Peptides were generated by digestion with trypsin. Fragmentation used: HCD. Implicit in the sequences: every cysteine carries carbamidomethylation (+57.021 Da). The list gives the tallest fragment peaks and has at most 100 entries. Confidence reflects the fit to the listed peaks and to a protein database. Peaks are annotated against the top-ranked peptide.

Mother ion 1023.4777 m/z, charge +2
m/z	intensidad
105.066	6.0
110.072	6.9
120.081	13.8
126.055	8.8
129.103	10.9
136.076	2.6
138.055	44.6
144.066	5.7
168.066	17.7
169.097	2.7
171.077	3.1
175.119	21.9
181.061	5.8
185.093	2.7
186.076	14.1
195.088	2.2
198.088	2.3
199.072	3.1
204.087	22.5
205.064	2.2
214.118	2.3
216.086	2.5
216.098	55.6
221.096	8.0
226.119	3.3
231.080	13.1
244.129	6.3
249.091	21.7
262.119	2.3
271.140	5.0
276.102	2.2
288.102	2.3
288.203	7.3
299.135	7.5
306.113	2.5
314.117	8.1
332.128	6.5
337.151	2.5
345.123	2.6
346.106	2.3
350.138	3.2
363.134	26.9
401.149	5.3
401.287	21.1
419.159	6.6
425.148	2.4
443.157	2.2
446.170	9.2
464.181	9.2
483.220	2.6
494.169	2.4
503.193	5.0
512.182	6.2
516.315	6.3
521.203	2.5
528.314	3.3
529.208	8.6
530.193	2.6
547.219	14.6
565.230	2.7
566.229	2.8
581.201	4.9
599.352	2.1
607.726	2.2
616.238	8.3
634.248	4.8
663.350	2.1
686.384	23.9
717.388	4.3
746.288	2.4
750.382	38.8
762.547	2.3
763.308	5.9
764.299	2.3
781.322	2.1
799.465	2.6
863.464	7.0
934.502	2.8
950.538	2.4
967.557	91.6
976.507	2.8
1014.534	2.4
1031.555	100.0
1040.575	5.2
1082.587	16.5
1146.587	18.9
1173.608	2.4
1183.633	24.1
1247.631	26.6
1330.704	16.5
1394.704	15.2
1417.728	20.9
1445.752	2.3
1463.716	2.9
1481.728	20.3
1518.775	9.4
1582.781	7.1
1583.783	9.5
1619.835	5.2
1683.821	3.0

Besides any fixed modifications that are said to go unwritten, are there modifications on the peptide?
Modified: yes (oxidation on M3 and oxidation on M14).

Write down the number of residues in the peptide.
Residues: 18.

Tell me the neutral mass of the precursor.
2044.941 Da, the result of (m/z minus 1.00728) times 2.

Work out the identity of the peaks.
{"y9": 1031.555, "y9-CH4SO": 967.557, "b2": 216.098, "y6": 750.382, "b3": 363.134, "y11": 1247.631, "y11-CH4SO": 1183.633, "y6-CH4SO": 686.384, "y1": 175.119, "M[Oxidation]T internal": 249.091, "y3": 401.287, "y13-CH4SO": 1417.728, "y13": 1481.728, "y10": 1146.587, "y12-CH4SO": 1330.704, "y10-CH4SO": 1082.587, "y12": 1394.704, "b5-H2O": 547.219, "immonium F": 120.081, "M[Oxidation]T-H2O internal": 231.080, "y14+i": 1583.783, "y14-CH4SO": 1518.775, "b4-H2O": 446.170, "b4": 464.181, "M[Oxidation]T-CO internal": 221.096, "b3-CH4SO": 299.135, "y2": 288.203, "y14": 1582.781, "y7": 863.464, "M[Oxidation]TT-H2O internal": 332.128, "y4": 516.315, "y15-CH4SO": 1619.835, "b6-H2O": 634.248, "M[Oxidation]TT internal": 350.138, "b2-NH3": 199.072, "y15": 1683.821, "y13-H2O": 1463.716, "y8": 934.502, "b5": 565.230, "PA internal": 169.097, "b3-H2O": 345.123, "y7-CH4SO": 799.465, "y9-NH3": 1014.534, "b2-H2O": 198.088, "b3-NH3": 346.106, "QM[Oxidation] internal": 276.102, "y5-CH4SO": 599.352, "y5": 663.350, "b7-H2O": 781.322}

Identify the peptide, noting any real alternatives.
- SQM[Oxidation]TTSFTDPAISM[Oxidation]DLLR (99%)

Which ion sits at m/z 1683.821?
The ion y15 accounts for m/z 1683.821: the last 15 residues (TTSFTDPAISMDLLR), charge 1+.

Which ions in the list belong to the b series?
b2, b3, b4 and b5.